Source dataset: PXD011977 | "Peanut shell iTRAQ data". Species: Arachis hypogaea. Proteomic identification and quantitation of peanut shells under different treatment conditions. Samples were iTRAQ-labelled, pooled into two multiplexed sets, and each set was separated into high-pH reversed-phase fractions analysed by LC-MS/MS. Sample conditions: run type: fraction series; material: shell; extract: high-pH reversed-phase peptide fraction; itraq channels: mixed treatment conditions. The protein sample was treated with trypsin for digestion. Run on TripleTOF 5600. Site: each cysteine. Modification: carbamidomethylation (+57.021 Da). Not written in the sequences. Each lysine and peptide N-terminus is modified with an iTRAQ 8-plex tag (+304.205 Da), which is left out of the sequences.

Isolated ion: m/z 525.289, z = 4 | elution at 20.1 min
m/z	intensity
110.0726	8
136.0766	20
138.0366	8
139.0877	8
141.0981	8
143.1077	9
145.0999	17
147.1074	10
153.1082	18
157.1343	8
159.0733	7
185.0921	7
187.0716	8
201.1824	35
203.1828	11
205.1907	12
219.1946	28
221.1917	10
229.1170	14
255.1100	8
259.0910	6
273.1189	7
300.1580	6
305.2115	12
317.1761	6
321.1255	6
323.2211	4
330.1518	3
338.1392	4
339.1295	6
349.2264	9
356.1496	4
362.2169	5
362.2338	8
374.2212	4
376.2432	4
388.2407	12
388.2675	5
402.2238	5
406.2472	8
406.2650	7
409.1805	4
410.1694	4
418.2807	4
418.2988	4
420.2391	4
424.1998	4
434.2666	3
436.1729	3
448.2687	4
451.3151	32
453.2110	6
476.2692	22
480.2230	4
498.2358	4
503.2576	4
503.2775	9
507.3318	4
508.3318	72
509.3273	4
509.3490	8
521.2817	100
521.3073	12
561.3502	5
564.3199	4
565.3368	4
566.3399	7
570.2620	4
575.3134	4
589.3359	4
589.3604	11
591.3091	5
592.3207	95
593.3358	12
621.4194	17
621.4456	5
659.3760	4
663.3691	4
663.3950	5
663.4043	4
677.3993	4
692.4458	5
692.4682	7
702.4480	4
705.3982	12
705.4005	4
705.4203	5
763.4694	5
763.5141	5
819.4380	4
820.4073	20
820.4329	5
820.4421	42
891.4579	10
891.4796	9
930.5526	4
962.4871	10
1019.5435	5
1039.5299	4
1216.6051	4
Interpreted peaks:
451.3151 y1 +K
508.3318 y2 +G
621.4194 y3 +I
692.4682 y4 +A
763.5141 y5 +A
406.2650 b1 +T
521.2817 b2 +D
592.3207 b3 +A
705.4005 b4 +L
820.4329 b5 +D
891.4796 b6 +A
962.4871 b7 +A
1019.5435 b8 +G
503.2775 b2-H2O
1216.6051 b10-H2O
564.3199 a3
677.3993 a4
255.1100 GNT-H2O internal
273.1189 GNT internal
300.1580 DAL internal
305.2115 whole tag
509.3273 y2+i
Best candidate: TDALDAAGNTTAAIGK, very strong, 99%
Calculated monoisotopic mass: 2097.1527 Da
Bonds covered: 13 of 15
Measured neutral mass: 2097.127 Da
Likely also present: GNLIVEYPGTSPDK [z=4] - b2 476.2692, y2 566.3399, b3 589.3604, y3 663.3950, b4 702.4480, b6 930.5526